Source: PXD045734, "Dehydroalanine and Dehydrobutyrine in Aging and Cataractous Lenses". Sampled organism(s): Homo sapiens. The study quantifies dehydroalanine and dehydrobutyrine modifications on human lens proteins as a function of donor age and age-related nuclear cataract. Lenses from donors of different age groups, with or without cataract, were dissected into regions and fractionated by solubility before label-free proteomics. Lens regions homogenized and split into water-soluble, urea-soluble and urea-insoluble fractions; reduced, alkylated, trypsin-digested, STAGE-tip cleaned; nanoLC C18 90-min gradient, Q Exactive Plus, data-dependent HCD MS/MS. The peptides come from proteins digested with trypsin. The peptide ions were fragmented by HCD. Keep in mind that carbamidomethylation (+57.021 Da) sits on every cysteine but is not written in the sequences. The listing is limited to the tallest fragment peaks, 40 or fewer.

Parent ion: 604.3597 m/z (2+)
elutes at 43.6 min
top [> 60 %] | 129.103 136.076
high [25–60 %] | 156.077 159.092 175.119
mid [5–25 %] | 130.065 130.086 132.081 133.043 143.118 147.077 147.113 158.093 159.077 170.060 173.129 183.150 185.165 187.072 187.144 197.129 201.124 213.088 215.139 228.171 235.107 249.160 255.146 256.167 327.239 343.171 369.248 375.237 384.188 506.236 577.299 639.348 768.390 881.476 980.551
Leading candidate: VKVLGDVIEVH
Confidence: firm
Other possibilities: none close
Modifications: none; Elemental formula: C55H94N14O16; Theoretical neutral mass: 1206.6972 Da; Precursor mass error: +6.3 ppm; Bond coverage: 6 of 10; Protein match: Alpha-crystallin B chain (CRYAB, P02511); Protein's organism: Homo sapiens; Precursor neutral mass: 1206.705 Da; Cleavage: one end was not made by the enzyme; Order taken from the database: V1-K2, G5-I8
Peak identities: y1 +H 156.08, y2 +V 255.15, y3 +E 384.19, y7 768.39, y8 +L 881.48, y9 +V 980.55, b2 +VK 228.17, b3 +V 327.24